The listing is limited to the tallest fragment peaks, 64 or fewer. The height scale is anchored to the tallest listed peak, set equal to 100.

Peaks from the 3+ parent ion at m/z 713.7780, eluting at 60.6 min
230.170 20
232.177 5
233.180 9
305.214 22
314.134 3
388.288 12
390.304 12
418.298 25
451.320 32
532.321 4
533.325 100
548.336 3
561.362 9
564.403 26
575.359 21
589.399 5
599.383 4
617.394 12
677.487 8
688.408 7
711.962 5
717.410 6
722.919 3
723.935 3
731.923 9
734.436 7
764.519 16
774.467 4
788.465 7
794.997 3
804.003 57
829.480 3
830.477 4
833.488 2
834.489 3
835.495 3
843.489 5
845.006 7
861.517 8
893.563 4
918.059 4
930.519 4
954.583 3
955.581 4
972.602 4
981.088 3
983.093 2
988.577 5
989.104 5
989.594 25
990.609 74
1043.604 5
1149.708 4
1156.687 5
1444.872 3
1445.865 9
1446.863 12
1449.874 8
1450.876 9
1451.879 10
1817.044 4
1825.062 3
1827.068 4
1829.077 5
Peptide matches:
1. [TMTpro]-IDPSK[TMTpro]PESILK[TMTpro] 99%
Mods: a TMTpro tag on the N-terminus, a TMTpro tag on K5 and a TMTpro tag on K11; Molecular formula: C79[13C]21H170N16[15N]6O27; Calculated mass: 2138.3132 Da; Matched intensity: 69%; Cleavages seen: 9 of 10; Protein's organism: Homo sapiens; Precursor neutral mass: 2138.312 Da
Assignments: 305.214 tag ion | 314.134 int(PES) | 390.304 a1 | 418.298 b1 | 451.320 y1 | 533.325 b2 | 564.403 y2 | 575.359 b5^2 | 599.383 int(PSK[TMTpro]-H2O) | 617.394 int(PSK[TMTpro]) | 677.487 y3 | 688.408 b7^2 | 711.962 y7^2 | 717.410 b4 | 722.919 b8-H2O^2 | 731.923 b8^2 | 764.519 y4 | 788.465 b9^2 | 794.997 y9-H2O^2 | 804.003 y9^2 | 843.489 int(PSK[TMTpro]PE) | 845.006 b10^2 | 861.517 y10^2 | 893.563 y5 | 930.519 int(PSK[TMTpro]PES) | 972.602 y6-H2O | 990.609 y6 | 1149.708 b5

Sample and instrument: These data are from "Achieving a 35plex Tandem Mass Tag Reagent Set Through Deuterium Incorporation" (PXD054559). The sample material stems from Homo sapiens. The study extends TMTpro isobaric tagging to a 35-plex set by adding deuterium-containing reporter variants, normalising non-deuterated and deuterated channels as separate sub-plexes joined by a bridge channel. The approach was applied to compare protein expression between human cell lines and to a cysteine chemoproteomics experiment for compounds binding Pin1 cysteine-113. Recorded for this sample: material: cells. Cleaved with trypsin. Precursor fragmentation: HCD.